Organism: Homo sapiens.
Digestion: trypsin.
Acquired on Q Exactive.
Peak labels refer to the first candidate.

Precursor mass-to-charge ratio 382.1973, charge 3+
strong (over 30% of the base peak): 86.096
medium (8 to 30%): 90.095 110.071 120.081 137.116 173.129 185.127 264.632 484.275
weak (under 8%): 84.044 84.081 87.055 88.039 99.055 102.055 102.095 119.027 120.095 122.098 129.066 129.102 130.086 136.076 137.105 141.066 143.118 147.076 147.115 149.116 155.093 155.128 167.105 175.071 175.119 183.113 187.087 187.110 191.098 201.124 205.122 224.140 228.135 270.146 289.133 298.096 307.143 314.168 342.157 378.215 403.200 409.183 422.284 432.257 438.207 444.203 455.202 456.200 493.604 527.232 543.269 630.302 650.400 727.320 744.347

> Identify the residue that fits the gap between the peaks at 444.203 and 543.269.
That is a gap of 99.066, so it matches valine (V) (residue mass 99.068).

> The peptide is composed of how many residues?
A total of 10 residues.

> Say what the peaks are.
y1 147.115, y2 307.143, y3 444.203, y4 543.269, y5 630.302, y6 744.347, b2 201.124, y1-H2O 129.102, y1-NH3 130.086, y2-H2O 289.133, y6-NH3 727.320, b2-H2O 183.113, b3-H2O 270.146, a2 173.129, internal SS-CO 147.076, internal SS 175.071, internal SV 187.110, internal LN 228.135, internal HC(cam) 298.096, internal NSVH 438.207, immonium K-NH3 84.081, immonium L/I 86.096, immonium N 87.055, immonium H 110.071

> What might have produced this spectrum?
* ISSLNSVHC(cam)K [confident, 99%]